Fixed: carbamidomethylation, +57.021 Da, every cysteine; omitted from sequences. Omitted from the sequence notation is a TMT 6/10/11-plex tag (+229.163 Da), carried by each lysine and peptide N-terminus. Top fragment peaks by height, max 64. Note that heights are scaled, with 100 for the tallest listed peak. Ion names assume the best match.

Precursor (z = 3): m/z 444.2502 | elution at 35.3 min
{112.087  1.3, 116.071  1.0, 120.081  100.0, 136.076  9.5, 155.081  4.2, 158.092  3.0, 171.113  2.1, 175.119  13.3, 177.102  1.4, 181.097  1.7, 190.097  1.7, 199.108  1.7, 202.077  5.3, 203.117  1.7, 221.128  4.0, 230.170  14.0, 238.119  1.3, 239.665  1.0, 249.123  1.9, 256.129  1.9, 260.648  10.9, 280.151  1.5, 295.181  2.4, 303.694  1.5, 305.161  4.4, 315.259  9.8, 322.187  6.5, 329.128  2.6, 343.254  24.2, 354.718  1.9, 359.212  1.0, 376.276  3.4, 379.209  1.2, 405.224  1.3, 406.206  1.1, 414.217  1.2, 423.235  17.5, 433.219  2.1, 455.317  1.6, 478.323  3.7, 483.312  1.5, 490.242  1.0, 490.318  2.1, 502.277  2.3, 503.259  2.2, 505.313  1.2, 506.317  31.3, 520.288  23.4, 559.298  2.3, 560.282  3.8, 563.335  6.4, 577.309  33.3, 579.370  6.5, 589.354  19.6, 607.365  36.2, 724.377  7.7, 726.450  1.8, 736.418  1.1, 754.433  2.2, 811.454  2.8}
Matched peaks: y1 +R at 175.119 | y2 +F at 322.187 | y3 +T at 423.235 | y4 +P at 520.288 | y4²⁺ at 260.648 | y5 +G at 577.309 | y6 +F at 724.377 | b1 +I at 343.254 | b2 +Y at 506.317 | b3 +T at 607.365 | b4 +F at 754.433 | b5 +G at 811.454 | y1-NH3 at 158.092 | y2-NH3 at 305.161 | y3-H2O at 405.224 | y3-NH3 at 406.206 | y3-H2O²⁺ at 203.117 | y4-H2O at 502.277 | y4-NH3 at 503.259 | y5-H2O at 559.298 | y5-NH3 at 560.282 | y5-H2O²⁺ at 280.151 | b3-H2O at 589.354 | b4-H2O at 736.418 | a1 at 315.259 | a2 at 478.323 | a3 at 579.370 | int(GP) at 155.081 | int(PT-CO) at 171.113 | int(PT-H2O) at 181.097 | int(PT) at 199.108 | int(TF-CO) at 221.128 | int(GPT-H2O) at 238.119 | int(TF) at 249.123 | int(GPT) at 256.129 | R-NH3 immonium at 112.087 | F immonium at 120.081 | Y immonium at 136.076 | cleaved tag at 230.170
Call: IYTFGPTFR
Posterior probability: 99%
Modifications: only the fixed ones; Chemical formula: C62[13C]4H96N13[15N]O15; Monoisotopic mass: 1329.7284 Da; Mass error: +0.3 ppm; Backbone bonds with an ion: 8 of 8; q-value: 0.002; Observed mass: 1329.729 Da; Residues whose order the peaks leave open: none

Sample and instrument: Organism(s): Chryseobacterium sp. P567. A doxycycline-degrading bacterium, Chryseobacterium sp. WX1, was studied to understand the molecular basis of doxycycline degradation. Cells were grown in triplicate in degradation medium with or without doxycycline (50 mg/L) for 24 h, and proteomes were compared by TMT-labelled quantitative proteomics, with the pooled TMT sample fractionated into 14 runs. Sample conditions: strain: WX1; material: cells; time: 24 h; medium: doxycycline degradation medium. The protein sample was treated with trypsin for digestion. The spectra come from Orbitrap Exploris 480, and fragmentation was by HCD.